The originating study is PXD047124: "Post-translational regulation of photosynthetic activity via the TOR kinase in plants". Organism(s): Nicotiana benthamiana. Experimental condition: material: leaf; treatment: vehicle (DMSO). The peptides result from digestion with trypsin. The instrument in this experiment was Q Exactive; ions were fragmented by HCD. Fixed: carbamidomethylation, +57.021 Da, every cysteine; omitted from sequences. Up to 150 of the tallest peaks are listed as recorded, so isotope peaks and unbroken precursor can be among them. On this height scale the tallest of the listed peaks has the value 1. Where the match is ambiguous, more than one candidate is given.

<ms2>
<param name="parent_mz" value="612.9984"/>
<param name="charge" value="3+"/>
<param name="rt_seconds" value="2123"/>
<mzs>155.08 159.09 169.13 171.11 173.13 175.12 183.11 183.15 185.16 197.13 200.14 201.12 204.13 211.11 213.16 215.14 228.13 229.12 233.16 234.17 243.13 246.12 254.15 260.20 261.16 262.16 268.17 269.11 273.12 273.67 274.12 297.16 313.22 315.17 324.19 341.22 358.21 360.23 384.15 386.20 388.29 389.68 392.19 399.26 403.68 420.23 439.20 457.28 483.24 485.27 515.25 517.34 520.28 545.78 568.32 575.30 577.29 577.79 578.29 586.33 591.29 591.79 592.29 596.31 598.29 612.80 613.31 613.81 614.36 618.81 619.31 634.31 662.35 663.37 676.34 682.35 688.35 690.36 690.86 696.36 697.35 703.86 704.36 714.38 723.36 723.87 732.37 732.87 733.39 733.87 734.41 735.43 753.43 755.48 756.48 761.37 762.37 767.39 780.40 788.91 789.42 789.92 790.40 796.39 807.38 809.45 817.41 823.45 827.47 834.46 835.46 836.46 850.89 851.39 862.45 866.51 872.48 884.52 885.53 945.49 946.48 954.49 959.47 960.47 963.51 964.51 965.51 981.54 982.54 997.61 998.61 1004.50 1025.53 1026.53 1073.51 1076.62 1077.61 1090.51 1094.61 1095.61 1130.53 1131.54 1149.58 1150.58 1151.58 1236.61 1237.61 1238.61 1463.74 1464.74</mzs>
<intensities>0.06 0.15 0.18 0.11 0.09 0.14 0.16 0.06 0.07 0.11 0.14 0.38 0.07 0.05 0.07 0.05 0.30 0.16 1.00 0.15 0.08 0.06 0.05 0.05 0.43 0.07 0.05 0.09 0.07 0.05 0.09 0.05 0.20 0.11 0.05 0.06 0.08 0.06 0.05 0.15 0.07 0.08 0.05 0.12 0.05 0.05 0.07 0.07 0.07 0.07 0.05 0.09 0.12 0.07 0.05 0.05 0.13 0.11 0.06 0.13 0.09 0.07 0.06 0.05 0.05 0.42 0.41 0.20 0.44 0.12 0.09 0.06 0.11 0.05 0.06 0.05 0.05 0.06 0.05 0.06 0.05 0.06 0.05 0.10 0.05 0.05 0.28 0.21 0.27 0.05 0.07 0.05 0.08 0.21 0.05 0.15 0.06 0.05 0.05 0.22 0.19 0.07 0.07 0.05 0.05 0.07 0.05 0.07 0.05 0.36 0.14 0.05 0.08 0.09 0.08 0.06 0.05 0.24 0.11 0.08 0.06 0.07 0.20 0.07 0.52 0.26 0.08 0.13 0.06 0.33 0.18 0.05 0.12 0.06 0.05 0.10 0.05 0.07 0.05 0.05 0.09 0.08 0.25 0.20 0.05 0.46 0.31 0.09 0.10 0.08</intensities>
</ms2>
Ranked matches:
1. LFIGGISWETSEEKLK: high
Mods: none
Elemental formula: C85H133N19O26
Precursor error: +3.5 ppm
Share of listed intensity explained: 39%
Bond coverage: 11 of 15
Order not fixed by the main ion series: G5-I6, T10-E12, L15-K16
Peak identities: [(260.20, "y2"), (388.29, "y3"), (517.34, "y4"), (834.46, "y7"), (963.51, "y8"), (1149.58, "y9"), (1236.61, "y10"), (618.81, "y10^2"), (703.86, "y12^2"), (1463.74, "y13"), (732.37, "y13^2"), (788.91, "y14^2"), (862.45, "y15^2"), (575.30, "y15^3"), (261.16, "b2"), (945.49, "y8-H2O"), (723.36, "y13-H2O^2"), (233.16, "a2"), (228.13, "int(IGG)"), (315.17, "int(GGIS)"), (341.22, "int(IGGI)"), (159.09, "immonium W"), (234.17, "a2 M+1"), (262.16, "b2 M+1"), (619.31, "y10^2 M+1"), (704.36, "y12^2 M+1"), (723.87, "y13-H2O^2 M+1"), (732.87, "y13^2 M+1"), (789.42, "y14^2 M+1"), (789.92, "y14^2 M+2"), (835.46, "y7 M+1"), (964.51, "y8 M+1"), (965.51, "y8 M+2"), (1150.58, "y9 M+1"), (1151.58, "y9 M+2"), (1237.61, "y10 M+1"), (1238.61, "y10 M+2"), (1464.74, "y13 M+1")]